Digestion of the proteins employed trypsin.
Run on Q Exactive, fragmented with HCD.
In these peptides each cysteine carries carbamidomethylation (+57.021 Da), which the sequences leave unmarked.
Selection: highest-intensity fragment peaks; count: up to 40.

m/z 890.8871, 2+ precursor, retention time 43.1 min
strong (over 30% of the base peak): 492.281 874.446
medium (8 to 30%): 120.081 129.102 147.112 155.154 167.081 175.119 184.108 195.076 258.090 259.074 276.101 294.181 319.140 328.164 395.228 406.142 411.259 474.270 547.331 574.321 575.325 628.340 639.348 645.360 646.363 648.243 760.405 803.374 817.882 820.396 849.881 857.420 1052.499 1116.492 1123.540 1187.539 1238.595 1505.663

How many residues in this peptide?
Peptide length = 15 residues.

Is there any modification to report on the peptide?
Reportable modification: yes; oxidation on M2 and oxidation on M8.

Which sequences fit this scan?
QM(ox)FGNADM(ox)NTFPTFK - secure, 99%

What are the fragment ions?
492.281 y4, 259.074 b2-NH3, 120.081 Imm-F, 294.181 y2, 639.348 y5, 276.101 b2, 474.270 y4-H2O, 147.112 y1, 129.102 y1-H2O, 319.140 internal-FGN, 648.243 b6-NH3, 406.142 b3-NH3, 1116.492 y9, 258.090 b2-H2O, 395.228 y3, 1052.499 y9-CH4SO, 1187.539 y10, 1505.663 y13, 1123.540 y10-CH4SO

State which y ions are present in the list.
y1, y2, y3, y4, y5, y9, y10 and y13.

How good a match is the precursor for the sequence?
Compared with the calculated m/z (890.8871), the error amounts to 0.0 ppm.